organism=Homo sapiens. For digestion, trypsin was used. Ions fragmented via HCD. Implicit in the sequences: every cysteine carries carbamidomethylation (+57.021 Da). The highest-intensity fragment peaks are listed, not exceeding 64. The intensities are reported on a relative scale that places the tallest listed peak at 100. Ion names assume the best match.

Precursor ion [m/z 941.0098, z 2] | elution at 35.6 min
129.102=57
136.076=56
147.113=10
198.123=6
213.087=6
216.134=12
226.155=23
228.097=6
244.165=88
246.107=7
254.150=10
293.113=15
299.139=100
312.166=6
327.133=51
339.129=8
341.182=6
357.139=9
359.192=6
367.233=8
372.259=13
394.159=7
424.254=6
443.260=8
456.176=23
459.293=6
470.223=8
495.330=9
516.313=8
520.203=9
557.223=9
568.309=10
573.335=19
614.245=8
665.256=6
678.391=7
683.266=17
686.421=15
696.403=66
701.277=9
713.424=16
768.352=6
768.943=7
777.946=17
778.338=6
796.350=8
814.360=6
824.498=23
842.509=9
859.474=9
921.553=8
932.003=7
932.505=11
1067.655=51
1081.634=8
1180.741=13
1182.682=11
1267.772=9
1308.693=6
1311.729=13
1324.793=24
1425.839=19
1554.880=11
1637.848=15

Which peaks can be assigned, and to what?
a2 = 299.139, y2 = 244.165, y1-H2O = 129.102, Y immonium = 136.076, b2 = 327.133, y11 = 1067.655, y14 = 1324.793, y2-H2O = 226.155, y9-H2O = 824.498, b3 = 456.176, y15 = 1425.839, y6 = 573.335, y16^2 = 777.946, b6-H2O = 683.266, y15^2 = 713.424, y7 = 686.421, b16 = 1637.848, int YE = 293.113, y12 = 1180.741, y3 = 372.259, int SK = 216.134, y16 = 1554.880, precursor-H2O^2 isotope = 932.505, y1 = 147.113, int PGV = 254.150, b4 = 557.223, y13 = 1267.772, b6 = 701.277, y9 = 842.509, y17^2 = 859.474, int PGVI = 367.233, b7-H2O = 796.350, y10-H2O = 921.553, y5 = 516.313, b5 = 614.245, y16-H2O^2 = 768.943, precursor-H2O^2 = 932.003, int YET = 394.159, int TGS = 246.107, b12 = 1308.693, int TGSI = 359.192, int PGVIG = 424.254, b7 = 814.360, y4 = 459.293, int SK-H2O = 198.123, int TGS-H2O = 228.097

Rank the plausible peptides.
YYETGSIKPGVIGGSKPK - 0.99